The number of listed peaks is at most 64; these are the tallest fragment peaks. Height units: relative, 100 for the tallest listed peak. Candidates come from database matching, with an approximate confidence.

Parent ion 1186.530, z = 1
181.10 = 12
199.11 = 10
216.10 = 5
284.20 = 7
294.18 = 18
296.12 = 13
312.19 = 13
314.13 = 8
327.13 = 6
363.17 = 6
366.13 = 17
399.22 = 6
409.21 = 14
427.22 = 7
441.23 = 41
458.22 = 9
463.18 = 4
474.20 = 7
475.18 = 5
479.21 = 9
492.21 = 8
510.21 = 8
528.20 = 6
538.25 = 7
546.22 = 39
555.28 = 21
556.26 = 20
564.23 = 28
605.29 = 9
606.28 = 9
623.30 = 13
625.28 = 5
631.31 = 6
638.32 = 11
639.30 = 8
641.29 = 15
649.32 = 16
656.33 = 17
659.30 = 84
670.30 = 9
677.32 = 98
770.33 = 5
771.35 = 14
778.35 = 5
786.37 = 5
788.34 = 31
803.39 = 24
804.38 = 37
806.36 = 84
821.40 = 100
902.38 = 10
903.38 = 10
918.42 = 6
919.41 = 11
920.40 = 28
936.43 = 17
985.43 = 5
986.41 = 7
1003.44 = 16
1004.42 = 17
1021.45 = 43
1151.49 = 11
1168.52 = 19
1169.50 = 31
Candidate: SYDPTIENTF [99%]
PTMs: none
Chemical formula: C53H75N11O20
Theoretical neutral mass: 1185.5190 Da
Share of listed intensity explained: 83%
Taxon: Homo sapiens
Residues whose order the peaks leave open: S1-Y2
Peaks accounted for:
181.10 → PT-H2O internal
199.11 → PT internal
216.10 → NT internal
294.18 → PTI-H2O internal
296.12 → DPT-H2O internal
312.19 → PTI internal
314.13 → DPT internal
363.17 → y3-H2O
366.13 → b3
427.22 → DPTI internal
441.23 → PTIE internal
458.22 → TIEN internal
463.18 → b4
492.21 → y4-H2O
546.22 → b5-H2O
555.28 → PTIEN internal
564.23 → b5
605.29 → y5-H2O
606.28 → y5-NH3
623.30 → y5
649.32 → a6
656.33 → PTIENT internal
659.30 → b6-H2O
677.32 → b6
788.34 → b7-H2O
803.39 → y7-H2O
804.38 → y7-NH3
806.36 → b7
821.40 → y7
902.38 → b8-H2O
903.38 → b8-NH3
918.42 → y8-H2O
919.41 → y8-NH3
920.40 → b8
936.43 → y8
1003.44 → b9-H2O
1004.42 → b9-NH3
1021.45 → b9
1168.52 → parent-H2O
1169.50 → parent-NH3

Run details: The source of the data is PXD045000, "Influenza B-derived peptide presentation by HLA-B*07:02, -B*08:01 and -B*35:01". Sample organism: Homo sapiens. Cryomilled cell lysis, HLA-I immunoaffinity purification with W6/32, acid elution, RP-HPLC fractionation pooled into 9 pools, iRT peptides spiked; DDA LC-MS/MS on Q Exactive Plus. Sample conditions: strain: C1R.B*35:01; material: B-lymphoblastoid cells; genotype: transfected with HLA-B*35:01; treatment: uninfected; extract: HLA class I peptides immunopurified with W6/32 antibody; fraction: pool 9. Protease digestion: not performed.